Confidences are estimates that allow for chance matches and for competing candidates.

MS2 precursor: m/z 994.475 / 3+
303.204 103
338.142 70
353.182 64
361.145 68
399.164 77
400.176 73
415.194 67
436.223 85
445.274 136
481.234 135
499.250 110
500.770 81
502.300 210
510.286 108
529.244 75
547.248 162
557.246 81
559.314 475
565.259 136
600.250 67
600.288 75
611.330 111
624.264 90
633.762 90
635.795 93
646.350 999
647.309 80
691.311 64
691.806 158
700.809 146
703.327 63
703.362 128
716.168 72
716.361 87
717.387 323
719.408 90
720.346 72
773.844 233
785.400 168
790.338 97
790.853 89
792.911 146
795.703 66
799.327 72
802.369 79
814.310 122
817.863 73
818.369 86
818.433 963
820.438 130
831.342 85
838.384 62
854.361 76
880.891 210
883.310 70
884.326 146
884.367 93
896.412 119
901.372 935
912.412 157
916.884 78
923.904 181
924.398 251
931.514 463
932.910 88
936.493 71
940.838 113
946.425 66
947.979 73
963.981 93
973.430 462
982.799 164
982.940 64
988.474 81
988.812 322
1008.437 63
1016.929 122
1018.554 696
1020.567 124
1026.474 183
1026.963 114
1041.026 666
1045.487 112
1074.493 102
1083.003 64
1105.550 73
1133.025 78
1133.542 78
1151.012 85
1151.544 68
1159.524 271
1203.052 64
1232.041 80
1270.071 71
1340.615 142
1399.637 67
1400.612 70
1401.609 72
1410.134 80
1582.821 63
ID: AAGSSNGNNGAPGGSTVFSSGSVSLTASGGAAGVK
Match probability: 0.90
Modified residues: none
Matched intensity: 44%
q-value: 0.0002
Species: Mycobacterium phage
Residues whose order the peaks leave open: A1-A11, P12-G13, G14-V17, F18-V23, G33-K35
Peaks accounted for: y3 = 303.204, y5 = 445.274, internal PGGSTV = 499.250, y12-H2O 2+ = 500.770, y6 = 502.300, y7 = 559.314, y8 = 646.350, y9 = 717.387, y10 = 818.433, b11-NH3 = 884.367, b11 = 901.372, y11 = 931.514, y22 2+ = 963.981, prec-H2O 3+ = 988.474, prec-NH3 3+ = 988.812, y12 = 1018.554, y24 2+ = 1041.026, b17 = 1399.637, y18 = 1582.821

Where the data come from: Organism(s): Mycobacterium phage Bxb1. Experimental condition: material: purified phage particles; extract: SDS lysate, S-trap tryptic digest. Proteins were proteolysed with trypsin. Spectra from timsTOF Pro 2.